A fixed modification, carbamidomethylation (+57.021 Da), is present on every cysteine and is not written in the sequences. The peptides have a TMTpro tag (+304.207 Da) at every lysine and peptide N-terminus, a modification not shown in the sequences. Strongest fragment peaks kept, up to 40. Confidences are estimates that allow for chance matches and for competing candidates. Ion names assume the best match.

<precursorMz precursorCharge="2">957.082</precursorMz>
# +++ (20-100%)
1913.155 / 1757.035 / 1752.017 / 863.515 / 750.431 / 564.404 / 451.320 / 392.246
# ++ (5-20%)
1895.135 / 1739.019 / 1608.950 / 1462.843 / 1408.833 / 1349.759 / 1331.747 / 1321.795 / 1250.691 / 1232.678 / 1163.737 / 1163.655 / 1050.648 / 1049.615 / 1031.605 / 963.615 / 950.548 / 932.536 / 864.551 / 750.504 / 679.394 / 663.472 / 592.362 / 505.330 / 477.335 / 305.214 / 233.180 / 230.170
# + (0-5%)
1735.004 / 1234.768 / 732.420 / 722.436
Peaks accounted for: 451.32 = y1; 564.40 = y2; 663.47 = y3; 750.50 = y4; 864.55 = y5; 963.62 = y6; 1050.65 = y7; 1163.74 = y8; 1234.77 = y9; 1321.80 = y10; 1408.83 = y11; 392.25 = b1; 505.33 = b2; 592.36 = b3; 679.39 = b4; 750.43 = b5; 863.52 = b6; 950.55 = b7; 1049.62 = b8; 1163.66 = b9; 1250.69 = b10; 1349.76 = b11; 1462.84 = b12; 732.42 = b5-H2O; 932.54 = b7-H2O; 1031.61 = b8-H2O; 1232.68 = b10-H2O; 1331.75 = b11-H2O; 477.34 = a2; 722.44 = a5; 1913.16 = prec; 305.21 = whole tag
Assignment: SISSALSVNSVLK
Match confidence: very strong
Chemical formula: C72[13C]14H151N17[15N]4O26
Matched intensity: 79%
Cleavages seen: 12 of 12
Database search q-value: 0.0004
Taxon: Python bivittatus

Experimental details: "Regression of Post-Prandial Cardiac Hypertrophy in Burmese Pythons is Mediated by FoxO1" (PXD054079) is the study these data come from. Origin (species): Python bivittatus. Peptides were generated by digestion with trypsin. These spectra were measured on Q Exactive HF-X. Charge deconvolution was applied to those fragments whose charge was readable.